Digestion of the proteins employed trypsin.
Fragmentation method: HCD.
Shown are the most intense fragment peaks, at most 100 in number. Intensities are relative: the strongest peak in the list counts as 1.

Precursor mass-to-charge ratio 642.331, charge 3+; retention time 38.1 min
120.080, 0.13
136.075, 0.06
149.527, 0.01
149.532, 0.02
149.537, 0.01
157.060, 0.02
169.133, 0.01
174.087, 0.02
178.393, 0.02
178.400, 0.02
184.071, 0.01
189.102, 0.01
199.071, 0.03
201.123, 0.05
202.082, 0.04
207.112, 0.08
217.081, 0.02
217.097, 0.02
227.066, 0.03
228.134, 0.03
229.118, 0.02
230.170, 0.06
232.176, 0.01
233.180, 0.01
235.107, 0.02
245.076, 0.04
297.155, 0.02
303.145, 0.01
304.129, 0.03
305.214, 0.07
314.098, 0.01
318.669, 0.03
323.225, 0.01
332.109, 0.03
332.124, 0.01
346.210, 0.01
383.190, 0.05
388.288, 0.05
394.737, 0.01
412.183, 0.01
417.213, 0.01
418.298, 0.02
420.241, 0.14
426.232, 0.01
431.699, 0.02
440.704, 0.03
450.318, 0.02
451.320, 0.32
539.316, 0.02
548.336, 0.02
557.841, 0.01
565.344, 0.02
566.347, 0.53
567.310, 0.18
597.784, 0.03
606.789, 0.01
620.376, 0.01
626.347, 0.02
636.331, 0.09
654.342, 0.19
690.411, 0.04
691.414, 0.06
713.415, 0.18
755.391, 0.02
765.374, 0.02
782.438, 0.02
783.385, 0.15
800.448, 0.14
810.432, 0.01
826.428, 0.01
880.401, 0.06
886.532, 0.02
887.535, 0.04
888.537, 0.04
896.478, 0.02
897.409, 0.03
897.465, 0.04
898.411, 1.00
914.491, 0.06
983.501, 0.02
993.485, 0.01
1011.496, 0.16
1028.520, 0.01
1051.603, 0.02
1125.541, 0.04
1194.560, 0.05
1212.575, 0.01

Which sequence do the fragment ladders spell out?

Precursor m/z 642.331 at 3+ works out to 1923.971 Da neutral mass.

For the y series, read from the C-terminus and start from water plus a proton (19.018):
y1 451.320: +432.302 = K(+304.21)
y2 566.347: +115.027 = D
y3 713.415: +147.068 = F
y4 800.448: +87.033 = S
y5 914.491: +114.043 = N
Subtracting the last y ion from MH+: 1010.49 = a gap of unknown composition

We read the b series from the N-terminus, starting from a proton (1.007):
b1 420.241: +419.234 = D with the terminal +304.21
b2 567.310: +147.069 = F
b3 654.342: +87.032 = S
b4 783.385: +129.043 = E
b5 898.411: +115.026 = D
b6 1011.496: +113.085 = L/I
b7 1125.541: +114.045 = N
b8 1212.575: +87.034 = S
How far from the last b ion to MH+ minus water? 694.39 = a gap of unknown composition

So the match is (tmtpro)-DFSEDLNSFDK(tmtpro), and its mass works out to 1923.971 Da. Note that the steps do not separate L from I.

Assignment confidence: 99%
Peak assignments: imm F at 120.080; int. NS-CO at 174.087; int. NS-H2O at 184.071; int. SE-H2O at 199.071; int. DL-CO at 201.123; int. NS at 202.082; int. FS-CO at 207.112; int. SE at 217.081; int. FS-H2O at 217.097; int. ED-H2O at 227.066; int. LN at 228.134; int. DL at 229.118; int. FS at 235.107; int. ED at 245.076; intact tag at 305.214; int. SED-H2O at 314.098; int. SED at 332.109; b1 at 420.241; y1 at 451.320; a2 at 539.316; y2-H2O at 548.336; y2 at 566.347; b2 at 567.310; a3 at 626.347; y8++ at 636.331; b3 at 654.342; y3 at 713.415; a4 at 755.391; b4-H2O at 765.374; y4-H2O at 782.438; b4 at 783.385; y4 at 800.448; b5-H2O at 880.401; y5-H2O at 896.478; y5-NH3 at 897.465; b5 at 898.411; y5 at 914.491; a6 at 983.501; b6-H2O at 993.485; b6 at 1011.496; b7 at 1125.541; b8-H2O at 1194.560; b8 at 1212.575